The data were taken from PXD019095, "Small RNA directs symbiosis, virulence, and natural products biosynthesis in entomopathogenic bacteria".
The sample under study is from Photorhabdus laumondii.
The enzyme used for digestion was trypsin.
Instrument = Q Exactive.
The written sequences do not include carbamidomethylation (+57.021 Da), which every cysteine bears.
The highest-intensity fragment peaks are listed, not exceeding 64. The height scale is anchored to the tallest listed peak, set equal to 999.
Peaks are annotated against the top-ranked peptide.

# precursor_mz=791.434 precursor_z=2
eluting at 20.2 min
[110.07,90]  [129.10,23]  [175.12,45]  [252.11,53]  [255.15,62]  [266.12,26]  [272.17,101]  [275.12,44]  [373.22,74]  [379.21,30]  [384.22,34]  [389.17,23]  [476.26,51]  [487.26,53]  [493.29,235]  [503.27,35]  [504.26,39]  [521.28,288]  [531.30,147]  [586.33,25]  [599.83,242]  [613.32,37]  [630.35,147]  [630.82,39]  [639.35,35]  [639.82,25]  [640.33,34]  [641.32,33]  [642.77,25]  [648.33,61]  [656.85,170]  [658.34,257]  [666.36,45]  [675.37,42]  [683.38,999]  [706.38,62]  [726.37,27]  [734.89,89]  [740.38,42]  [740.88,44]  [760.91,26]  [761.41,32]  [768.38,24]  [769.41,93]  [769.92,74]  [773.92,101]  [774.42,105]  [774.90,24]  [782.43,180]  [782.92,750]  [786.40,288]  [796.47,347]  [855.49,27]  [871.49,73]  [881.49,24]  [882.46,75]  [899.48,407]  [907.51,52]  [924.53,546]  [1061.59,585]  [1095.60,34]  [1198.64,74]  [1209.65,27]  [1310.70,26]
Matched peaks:
- y6, 683.38
- parent-NH3^2+, 782.92
- y9, 1061.59
- y8, 924.53
- b8, 899.48
- y7, 796.47
- b7, 786.40
- b5, 521.28
- b6, 658.34
- y10^2+, 599.83
- a5, 493.29
- parent-H2O^2+, 782.43
- y11^2+, 656.85
- y9^2+, 531.30
- a6, 630.35
- y2, 272.17
- imm. H, 110.07
- y13^2+, 734.89
- b8-NH3, 882.46
- y10, 1198.64
- y3, 373.22
- a8, 871.49
- y12^2+, 706.38
- y2-NH3, 255.15
- y11-NH3^2+, 648.33
- internal NH, 252.11
- y4, 487.26
- y8-NH3, 907.51
- internal HQIP, 476.26
- y1, 175.12
- y6-NH3, 666.36
- internal HH, 275.12
- b5-NH3, 504.26
- b5-H2O, 503.27
- b10, 1095.60
- b6-H2O, 640.33
- b4, 384.22
- b6-NH3, 641.32
- internal HQI, 379.21
- b11, 1209.65
- y13-NH3^2+, 726.37
- internal HQ, 266.12
- b12, 1310.70
- y5, 586.33
- b7-H2O, 768.38
- internal NHH, 389.17
Rank 1: LGVNHHQIPVNTPR (secure)
Calculated monoisotopic mass: 1580.8536 Da
Share of listed intensity explained: 90%
Bonds covered: 13 of 13
Source protein: Catalase (GPY51_13850, A0A6L9JQA5)
Protein's organism: Photorhabdus laumondii
Neutral mass: 1580.853 Da